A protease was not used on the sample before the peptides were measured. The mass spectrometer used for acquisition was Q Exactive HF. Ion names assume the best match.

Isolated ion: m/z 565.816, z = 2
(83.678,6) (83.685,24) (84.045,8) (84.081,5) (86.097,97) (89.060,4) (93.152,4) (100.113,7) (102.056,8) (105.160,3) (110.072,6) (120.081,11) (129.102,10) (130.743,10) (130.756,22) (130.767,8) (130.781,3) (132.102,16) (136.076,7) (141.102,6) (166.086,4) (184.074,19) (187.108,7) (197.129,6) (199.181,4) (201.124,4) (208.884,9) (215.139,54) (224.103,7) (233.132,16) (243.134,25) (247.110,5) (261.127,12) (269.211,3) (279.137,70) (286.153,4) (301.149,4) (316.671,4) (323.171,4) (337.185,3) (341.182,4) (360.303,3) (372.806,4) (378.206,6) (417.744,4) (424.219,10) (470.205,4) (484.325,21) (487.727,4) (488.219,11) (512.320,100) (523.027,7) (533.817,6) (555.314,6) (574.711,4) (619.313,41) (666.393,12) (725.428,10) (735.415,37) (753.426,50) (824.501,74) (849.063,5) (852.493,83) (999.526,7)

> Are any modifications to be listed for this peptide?
Yes, the peptide is modified: oxidation on M9.

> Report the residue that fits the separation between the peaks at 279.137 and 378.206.
The interval measures 99.069 and matches valine (V), residue mass 99.068.

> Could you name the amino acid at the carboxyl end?
Leucine or isoleucine [L/I].

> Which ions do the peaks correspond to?
y1 +L: 132.102
y2 +M[+15.9949]: 279.137
y3 +V: 378.206
y6 +PGS: 619.313
b2 +RE: 286.153
b4 +LL: 512.320
b6 +PG: 666.393
b7 +S: 753.426
b8 +V: 852.493
b9 +M[+15.9949]: 999.526
y2-CH4SO: 215.139
y2-H2O: 261.127
y6-CH4SO: 555.314
b7-H2O: 735.415
b8-H2O^2: 417.744
a4: 484.325
a7: 725.428
a8: 824.501
p-CH4SO^2: 533.817
internal SV: 187.108
internal EL: 243.134
internal VM[+15.9949]: 247.110
internal PGSV: 341.182
internal PGSVM[+15.9949]: 488.219
E-H2O immonium: 84.045
L/I immonium: 86.097
E immonium: 102.056

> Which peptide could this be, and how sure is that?
* RELLPGSVM[+15.9949]L - 0.99

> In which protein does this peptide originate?
Interferon-induced 35 kDa protein (IFI35, P80217), residues 172 to 181.